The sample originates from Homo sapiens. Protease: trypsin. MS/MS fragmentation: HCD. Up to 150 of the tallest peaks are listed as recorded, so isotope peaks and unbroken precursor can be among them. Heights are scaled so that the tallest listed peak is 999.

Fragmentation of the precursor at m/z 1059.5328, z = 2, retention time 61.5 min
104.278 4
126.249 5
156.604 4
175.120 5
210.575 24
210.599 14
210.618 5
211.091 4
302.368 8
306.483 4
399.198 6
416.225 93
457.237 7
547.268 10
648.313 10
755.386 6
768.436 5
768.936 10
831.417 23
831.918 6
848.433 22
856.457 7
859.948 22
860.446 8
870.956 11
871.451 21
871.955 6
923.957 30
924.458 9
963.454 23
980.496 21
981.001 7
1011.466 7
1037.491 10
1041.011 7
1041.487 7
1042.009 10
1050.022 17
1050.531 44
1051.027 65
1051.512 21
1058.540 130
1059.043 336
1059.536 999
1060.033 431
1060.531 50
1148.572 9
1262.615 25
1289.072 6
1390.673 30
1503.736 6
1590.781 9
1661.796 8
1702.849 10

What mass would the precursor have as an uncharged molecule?
2117.051 Da, the result of (m/z minus 1.00728) times 2.

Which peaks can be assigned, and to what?
175.12: y1, 416.23: y4, 547.27: y5, 648.31: y6, 848.43: y8, 963.45: y9, 1148.57: y11, 1262.62: y12, 1390.67: y13, 1503.74: y14, 1590.78: y15, 1661.80: y16, 831.42: y16^2, 923.96: y18^2, 980.50: y19^2, 457.24: b5, 856.46: b9, 1702.85: b17, 399.20: y4-17, 1050.53: parent-18^2, 1051.03: parent-17^2, 1059.54: parent^2, 831.92: y16^2 M+1, 924.46: y18^2 M+1, 981.00: y19^2 M+1, 1060.03: parent^2 M+1, 1060.53: parent^2 M+2

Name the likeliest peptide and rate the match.
ASLGQASIQNGKDSLTMPGSR
Probability: 0.99

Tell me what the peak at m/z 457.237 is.
At m/z 457.237 the ion is b5, which denotes the first 5 residues (ASLGQ), charge 1+.

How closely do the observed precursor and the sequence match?
Against the calculated m/z of 1059.5340, the error is -1.2 ppm.